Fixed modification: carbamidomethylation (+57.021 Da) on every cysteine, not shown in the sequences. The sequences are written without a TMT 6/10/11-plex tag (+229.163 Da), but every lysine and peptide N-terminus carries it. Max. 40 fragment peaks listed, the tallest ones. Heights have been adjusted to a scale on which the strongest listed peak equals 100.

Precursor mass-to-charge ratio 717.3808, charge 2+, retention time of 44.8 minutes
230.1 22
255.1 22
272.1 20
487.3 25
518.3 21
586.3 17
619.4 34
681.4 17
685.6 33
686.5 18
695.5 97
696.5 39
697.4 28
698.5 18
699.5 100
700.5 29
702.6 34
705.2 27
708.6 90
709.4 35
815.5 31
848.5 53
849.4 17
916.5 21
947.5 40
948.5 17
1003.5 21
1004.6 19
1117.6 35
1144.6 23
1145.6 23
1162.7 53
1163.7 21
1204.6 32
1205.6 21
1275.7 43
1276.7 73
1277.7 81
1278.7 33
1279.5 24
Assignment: SNSTTQVSQPR
Assignment confidence: 99%
PTMs: only the fixed ones | Monoisotopic mass: 1432.7473 Da | Precursor mass error: -0.2 ppm | Intensity explained: 44% | Bonds covered: 7 of 10 | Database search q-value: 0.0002 | Protein: Centrosomal protein of 131 kDa (CEP131, Q9UPN4) | Location: 76-86 | Measured neutral mass: 1432.747 Da
Annotated peaks: y2-NH3 (255.1); y2 (272.1); y4 (487.3); b3 (518.3); y5 (586.3); b4 (619.4); prec-H2O(2+) (708.6); prec-NH3(2+) (709.4); y7 (815.5); b6 (848.5); b6 iso1 (849.4); y8 (916.5); b7 (947.5); b7 iso1 (948.5); y9 (1003.5); y10 (1117.6); b9-H2O (1144.6); b9-NH3 (1145.6); b9 (1162.7); b9 iso1 (1163.7)

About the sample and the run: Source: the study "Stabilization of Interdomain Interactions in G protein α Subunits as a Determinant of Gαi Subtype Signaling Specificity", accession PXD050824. Taxon: Homo sapiens. Digested with trypsin. Mass spectrometer: Orbitrap Fusion. Fragmentation method: CID. Expect fragment mass errors of up to 0.5 m/z.